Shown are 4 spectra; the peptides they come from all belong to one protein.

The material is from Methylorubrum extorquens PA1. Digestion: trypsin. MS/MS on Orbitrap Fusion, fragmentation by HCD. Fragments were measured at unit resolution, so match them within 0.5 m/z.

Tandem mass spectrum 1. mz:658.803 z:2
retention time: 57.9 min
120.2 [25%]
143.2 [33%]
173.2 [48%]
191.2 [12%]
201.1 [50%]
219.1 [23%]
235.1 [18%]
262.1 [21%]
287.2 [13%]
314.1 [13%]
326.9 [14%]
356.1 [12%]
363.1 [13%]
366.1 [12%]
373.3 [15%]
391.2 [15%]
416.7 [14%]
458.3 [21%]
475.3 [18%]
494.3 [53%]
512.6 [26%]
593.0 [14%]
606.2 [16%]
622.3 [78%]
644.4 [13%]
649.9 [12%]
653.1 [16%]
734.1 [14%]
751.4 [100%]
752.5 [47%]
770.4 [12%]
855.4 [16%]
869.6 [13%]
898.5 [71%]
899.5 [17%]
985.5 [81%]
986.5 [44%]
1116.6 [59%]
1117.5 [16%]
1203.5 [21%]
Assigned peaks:
imm. F	120.2
a2	173.2
b2	201.1
y2	262.1
b3-H2O	314.1
y3	363.1
a4	391.2
y4	494.3
y5	622.3
p-H2O²⁺	649.9
y6	751.4
y6 M+1	752.5
y7	898.5
y7 M+1	899.5
y8	985.5
y8 M+1	986.5
y9	1116.6
y9 M+1	1117.5
y10	1203.5
Sequence: LSMSFEQMTSR
Reliability: 99%

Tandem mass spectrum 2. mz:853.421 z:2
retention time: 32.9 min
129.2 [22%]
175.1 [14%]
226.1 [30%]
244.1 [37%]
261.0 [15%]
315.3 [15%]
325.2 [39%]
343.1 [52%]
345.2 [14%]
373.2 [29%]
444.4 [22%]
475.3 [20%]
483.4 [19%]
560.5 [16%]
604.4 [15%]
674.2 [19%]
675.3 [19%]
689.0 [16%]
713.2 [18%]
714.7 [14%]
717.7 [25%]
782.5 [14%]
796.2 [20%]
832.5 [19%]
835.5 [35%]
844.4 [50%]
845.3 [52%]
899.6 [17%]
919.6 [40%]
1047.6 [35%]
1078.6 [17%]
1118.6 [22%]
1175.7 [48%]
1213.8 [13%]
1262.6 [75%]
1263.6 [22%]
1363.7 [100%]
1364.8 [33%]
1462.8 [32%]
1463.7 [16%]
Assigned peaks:
y1	175.1
b2-H2O	226.1
b2	244.1
a3	315.3
b3-H2O	325.2
b4	444.4
y4	475.3
y5	604.4
y6	717.7
y15²⁺	796.2
y7	832.5
p-H2O²⁺	844.4
y8	919.6
y9	1047.6
y10	1118.6
y11	1175.7
b12-H2O	1213.8
y12	1262.6
y12 M+1	1263.6
y13	1363.7
y13 M+1	1364.8
y14	1462.8
y14 M+1	1463.7
Sequence: DKVTSGAQSDIEQATR
Reliability: 99%

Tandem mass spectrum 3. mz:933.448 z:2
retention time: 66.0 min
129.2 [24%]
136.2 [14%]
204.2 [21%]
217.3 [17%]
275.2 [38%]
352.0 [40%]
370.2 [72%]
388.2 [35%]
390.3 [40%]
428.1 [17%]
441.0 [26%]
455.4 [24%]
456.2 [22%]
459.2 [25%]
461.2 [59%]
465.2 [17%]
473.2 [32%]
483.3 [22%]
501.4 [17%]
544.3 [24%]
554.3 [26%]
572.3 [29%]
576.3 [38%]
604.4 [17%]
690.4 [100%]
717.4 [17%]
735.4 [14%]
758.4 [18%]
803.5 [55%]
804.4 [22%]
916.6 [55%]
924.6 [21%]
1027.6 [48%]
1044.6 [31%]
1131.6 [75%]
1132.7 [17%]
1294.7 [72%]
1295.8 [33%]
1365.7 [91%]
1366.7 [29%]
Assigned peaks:
y1-H2O	129.2
imm. Y	136.2
y2	204.2
y3	275.2
b5-H2O	370.2
b5	388.2
y4	390.3
y9²⁺	459.2
y5	461.2
b6-H2O	483.3
b6	501.4
a7	544.3
b7-H2O	554.3
b7	572.3
y6	576.3
y7	690.4
b8-H2O	717.4
b8	735.4
y8	803.5
y9	916.6
p-H2O²⁺	924.6
y10	1044.6
y11	1131.6
y11 M+1	1132.7
y12	1294.7
y12 M+1	1295.8
y13	1365.7
y13 M+1	1366.7
Sequence: GGGSEIAYSQLLNDADAGK
Reliability: 99%

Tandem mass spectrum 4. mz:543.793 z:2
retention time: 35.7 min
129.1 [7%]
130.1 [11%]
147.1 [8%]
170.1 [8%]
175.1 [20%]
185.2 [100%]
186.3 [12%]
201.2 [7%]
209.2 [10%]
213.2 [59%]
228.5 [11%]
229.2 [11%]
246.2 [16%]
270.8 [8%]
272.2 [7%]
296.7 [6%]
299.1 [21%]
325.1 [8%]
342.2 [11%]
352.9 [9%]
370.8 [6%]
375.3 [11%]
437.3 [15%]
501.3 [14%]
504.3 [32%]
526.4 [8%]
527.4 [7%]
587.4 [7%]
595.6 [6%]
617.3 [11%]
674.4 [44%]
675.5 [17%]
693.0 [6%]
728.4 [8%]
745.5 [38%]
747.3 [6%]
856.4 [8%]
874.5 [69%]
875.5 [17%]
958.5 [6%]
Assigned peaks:
y1	175.1
a2	185.2
b2	213.2
y2-NH3	229.2
y2	246.2
b3	342.2
y3	375.3
y4	504.3
y5	617.3
y6	674.4
y6 M+1	675.5
y7-NH3	728.4
y7	745.5
y8-H2O	856.4
y8	874.5
y8 M+1	875.5
Sequence: LVEAGLEEAR
Reliability: 99%

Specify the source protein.
ATP-dependent zinc metalloprotease FtsH (ftsH, A0A1S1P8X0).

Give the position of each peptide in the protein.
GGGSEIAYSQLLNDADAGK (32-50), LSMSFEQMTSR (459-469), DKVTSGAQSDIEQATR (487-502), LVEAGLEEAR (556-565).

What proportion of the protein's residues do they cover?
The peptides cover 56 of the 642 residues, i.e. 9%.